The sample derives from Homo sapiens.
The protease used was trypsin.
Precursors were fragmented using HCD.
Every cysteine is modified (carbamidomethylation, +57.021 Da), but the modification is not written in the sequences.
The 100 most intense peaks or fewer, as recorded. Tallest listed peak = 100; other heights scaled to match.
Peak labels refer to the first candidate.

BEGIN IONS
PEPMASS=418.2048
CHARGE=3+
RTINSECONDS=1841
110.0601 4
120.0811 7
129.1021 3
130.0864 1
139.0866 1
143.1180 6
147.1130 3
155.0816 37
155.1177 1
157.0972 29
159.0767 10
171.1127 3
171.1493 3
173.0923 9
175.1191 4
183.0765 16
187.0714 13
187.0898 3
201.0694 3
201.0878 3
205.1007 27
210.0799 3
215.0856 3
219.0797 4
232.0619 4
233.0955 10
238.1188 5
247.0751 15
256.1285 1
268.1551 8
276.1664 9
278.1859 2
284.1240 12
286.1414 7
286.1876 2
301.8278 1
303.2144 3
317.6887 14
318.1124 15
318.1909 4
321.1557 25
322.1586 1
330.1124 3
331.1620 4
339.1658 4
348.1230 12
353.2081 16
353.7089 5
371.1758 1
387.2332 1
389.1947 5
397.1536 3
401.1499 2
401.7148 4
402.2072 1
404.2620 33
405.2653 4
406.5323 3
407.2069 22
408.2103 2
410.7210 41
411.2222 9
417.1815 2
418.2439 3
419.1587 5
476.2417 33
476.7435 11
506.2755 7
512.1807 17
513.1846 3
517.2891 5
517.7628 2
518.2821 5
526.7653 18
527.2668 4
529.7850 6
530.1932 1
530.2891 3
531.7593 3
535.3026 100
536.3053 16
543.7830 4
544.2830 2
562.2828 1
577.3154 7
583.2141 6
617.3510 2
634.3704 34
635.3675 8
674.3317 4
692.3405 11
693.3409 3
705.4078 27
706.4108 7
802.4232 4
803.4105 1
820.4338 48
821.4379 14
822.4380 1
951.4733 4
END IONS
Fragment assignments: y1-18 = 129.1021 | y1-17 = 130.0864 | int. AV-28 = 143.1180 | y1 = 147.1130 | int. DA-28 = 159.0767 | int. AV = 171.1127 | a2 = 173.0923 | b2-18 = 183.0765 | int. DA = 187.0714 | b2 = 201.0878 | int. TM-28 = 205.1007 | int. TM-18 = 215.0856 | int. MD-28 = 219.0797 | int. TM = 233.0955 | int. MD = 247.0751 | y4^2+ = 268.1551 | b3-18 = 284.1240 | int. DAV = 286.1414 | y2-17 = 286.1876 | y2 = 303.2144 | y5^2+ = 317.6887 | int. MDA = 318.1124 | y5^2+ isotope = 318.1909 | int. TMD-18 = 330.1124 | int. TMD = 348.1230 | y6^2+ = 353.2081 | y6^2+ isotope = 353.7089 | y3-17 = 387.2332 | int. MTR = 389.1947 | y7-18^2+ = 401.7148 | y7-17^2+ = 402.2072 | y3 = 404.2620 | y3 isotope = 405.2653 | y7^2+ = 410.7210 | y7^2+ isotope = 411.2222 | int. MDAV = 417.1815 | int. ATMD = 419.1587 | y8^2+ = 476.2417 | y8^2+ isotope = 476.7435 | y4-18 = 517.2891 | y9-18^2+ = 517.7628 | y9^2+ = 526.7653 | y9^2+ isotope = 527.2668 | b5-18 = 530.1932 | y4 = 535.3026 | y4 isotope = 536.3053 | y10^2+ = 562.2828 | y5 = 634.3704 | y6 = 705.4078 | y6 isotope = 706.4108 | y7-18 = 802.4232 | y7-17 = 803.4105 | y7 = 820.4338 | y7 isotope = 821.4379 | y7 2nd isotope = 822.4380 | y8 = 951.4733
Possible peptides: {"EATMDAVMTRK": "firm, 99%"}
Mods: none
Elemental formula: C50H89N15O18S2
Precursor mass error: -2.1 ppm
Explained intensity: 70%
Bonds covered: 10 of 10
Protein match: Cilia- and flagella-associated protein 45 (CFAP45, Q9UL16)
Position in protein: 136-146